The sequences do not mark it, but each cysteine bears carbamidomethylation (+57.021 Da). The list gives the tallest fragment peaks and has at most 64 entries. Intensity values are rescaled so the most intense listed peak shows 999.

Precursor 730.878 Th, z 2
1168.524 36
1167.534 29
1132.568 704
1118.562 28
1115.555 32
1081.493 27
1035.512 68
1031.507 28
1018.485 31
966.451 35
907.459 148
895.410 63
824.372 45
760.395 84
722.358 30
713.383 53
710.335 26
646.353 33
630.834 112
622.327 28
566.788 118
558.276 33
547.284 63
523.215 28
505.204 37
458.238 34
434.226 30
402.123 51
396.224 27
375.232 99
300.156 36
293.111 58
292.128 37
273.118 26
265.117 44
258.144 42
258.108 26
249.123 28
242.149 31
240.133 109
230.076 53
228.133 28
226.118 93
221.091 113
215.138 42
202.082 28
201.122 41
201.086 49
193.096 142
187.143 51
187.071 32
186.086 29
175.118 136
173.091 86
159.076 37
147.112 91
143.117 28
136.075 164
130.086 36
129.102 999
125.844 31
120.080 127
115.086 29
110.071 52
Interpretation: AEKPQFNVGDTVR
Conf.: 99%
Modifications: none
Matched intensity: 39%
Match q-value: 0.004
Neutral mass: 1459.741 Da
Order taken from the database: A1-E2, G9-D10, T11-V12
Peak assignments:
1168.524 36 n/a
1167.534 29 n/a
1132.568 704 y10
1118.562 28 n/a
1115.555 32 y10-17
1081.493 27 n/a
1035.512 68 y9
1031.507 28 n/a
1018.485 31 y9-17
966.451 35 n/a
907.459 148 y8
895.410 63 n/a
824.372 45 n/a
760.395 84 y7
722.358 30 precursor-17^2
713.383 53 n/a
710.335 26 n/a
646.353 33 y6
630.834 112 y11^2
622.327 28 y11-17^2
566.788 118 y10^2
558.276 33 y10-17^2
547.284 63 y5
523.215 28 n/a
505.204 37 n/a
458.238 34 n/a
434.226 30 n/a
402.123 51 n/a
396.224 27 n/a
375.232 99 y3
300.156 36 n/a
293.111 58 n/a
292.128 37 n/a
273.118 26 n/a
265.117 44 n/a
258.144 42 n/a
258.108 26 n/a
249.123 28 n/a
242.149 31 n/a
240.133 109 n/a
230.076 53 n/a
228.133 28 n/a
226.118 93 n/a
221.091 113 n/a
215.138 42 n/a
202.082 28 n/a
201.122 41 n/a
201.086 49 b2
193.096 142 n/a
187.143 51 n/a
187.071 32 n/a
186.086 29 n/a
175.118 136 y1
173.091 86 a2
159.076 37 n/a
147.112 91 n/a
143.117 28 n/a
136.075 164 n/a
130.086 36 n/a
129.102 999 n/a
125.844 31 n/a
120.080 127 immonium F
115.086 29 n/a
110.071 52 n/a
Probably mixed in: GYASNAANFEDTAK, 2+, precursor 729.83. Ions: 147.112 is y1, 221.091 is b2, 292.128 is b3, 434.226 is y4, 710.335 is y6, 824.372 is y7, 895.410 is y8, 966.451 is y9

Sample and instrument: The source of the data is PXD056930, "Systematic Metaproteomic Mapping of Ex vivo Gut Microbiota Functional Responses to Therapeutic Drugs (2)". Proteolytic enzyme: trypsin. Fragmentation was carried out by HCD, with Orbitrap Exploris 480 as the instrument.